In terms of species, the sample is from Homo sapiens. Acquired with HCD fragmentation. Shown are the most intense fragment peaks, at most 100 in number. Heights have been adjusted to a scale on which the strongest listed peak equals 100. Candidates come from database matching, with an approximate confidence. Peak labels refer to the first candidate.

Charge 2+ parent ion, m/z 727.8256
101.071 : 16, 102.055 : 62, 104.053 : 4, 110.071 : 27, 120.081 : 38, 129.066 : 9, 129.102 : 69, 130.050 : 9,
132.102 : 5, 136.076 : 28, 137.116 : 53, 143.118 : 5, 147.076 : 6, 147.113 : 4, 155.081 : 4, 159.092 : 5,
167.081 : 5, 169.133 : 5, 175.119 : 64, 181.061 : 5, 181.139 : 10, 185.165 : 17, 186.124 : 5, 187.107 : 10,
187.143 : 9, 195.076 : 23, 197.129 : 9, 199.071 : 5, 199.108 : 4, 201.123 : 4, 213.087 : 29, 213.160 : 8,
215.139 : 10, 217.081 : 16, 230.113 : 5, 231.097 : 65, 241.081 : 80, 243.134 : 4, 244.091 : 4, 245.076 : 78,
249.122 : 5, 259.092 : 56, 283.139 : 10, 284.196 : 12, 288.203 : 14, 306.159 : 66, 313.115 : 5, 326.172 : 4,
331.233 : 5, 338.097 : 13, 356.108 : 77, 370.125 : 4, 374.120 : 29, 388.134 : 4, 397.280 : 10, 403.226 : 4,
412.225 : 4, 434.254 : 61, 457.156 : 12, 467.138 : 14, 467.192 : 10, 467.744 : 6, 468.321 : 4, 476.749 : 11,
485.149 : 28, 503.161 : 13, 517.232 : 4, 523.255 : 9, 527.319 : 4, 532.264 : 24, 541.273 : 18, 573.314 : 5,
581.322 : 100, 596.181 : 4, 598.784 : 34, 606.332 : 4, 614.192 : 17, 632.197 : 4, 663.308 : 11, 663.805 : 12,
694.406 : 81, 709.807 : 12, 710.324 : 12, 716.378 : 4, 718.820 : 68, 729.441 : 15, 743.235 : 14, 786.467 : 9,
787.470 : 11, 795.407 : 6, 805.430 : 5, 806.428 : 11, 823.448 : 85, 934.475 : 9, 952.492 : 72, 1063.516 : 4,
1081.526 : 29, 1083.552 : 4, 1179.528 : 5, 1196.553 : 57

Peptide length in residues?
11 amino acid residues.

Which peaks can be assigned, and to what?
175.119 -> y1; 306.159 -> y2; 434.254 -> y3; 581.322 -> y4; 694.406 -> y5; 823.448 -> y6; 412.225 -> y6^2; 952.492 -> y7; 476.749 -> y7^2; 1081.526 -> y8; 541.273 -> y8^2; 1196.553 -> y9; 598.784 -> y9^2; 663.308 -> y10^2; 259.092 -> b2; 374.120 -> b3; 503.161 -> b4; 805.430 -> y6-H2O; 806.428 -> y6-NH3; 403.226 -> y6-H2O^2; 934.475 -> y7-H2O; 467.744 -> y7-H2O^2; 1063.516 -> y8-H2O; 532.264 -> y8-H2O^2; 1179.528 -> y9-NH3; 241.081 -> b2-H2O; 356.108 -> b3-H2O; 485.149 -> b4-H2O; 614.192 -> b5-H2O; 743.235 -> b6-H2O; 102.055 -> a1; 231.097 -> a2; 718.820 -> precursor-H2O^2; 215.139 -> int. EL-CO; 217.081 -> int. ED-CO; 243.134 -> int. EL; 245.076 -> int. ED; 370.125 -> int. EEE-H2O; 388.134 -> int. EEE; 104.053 -> imm(M); 120.081 -> imm(F); 663.805 -> y10^2 isotope

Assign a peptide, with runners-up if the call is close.
EEDEEELFKMR, probability 0.99

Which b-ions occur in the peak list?
b2, b3 and b4.

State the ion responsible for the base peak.
The ion observed at m/z 581.322 is y4. It represents the last 4 residues (FKMR), charge 1+.

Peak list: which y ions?
y1, y2, y3, y4, y5, y6, y7, y8, y9 and y10.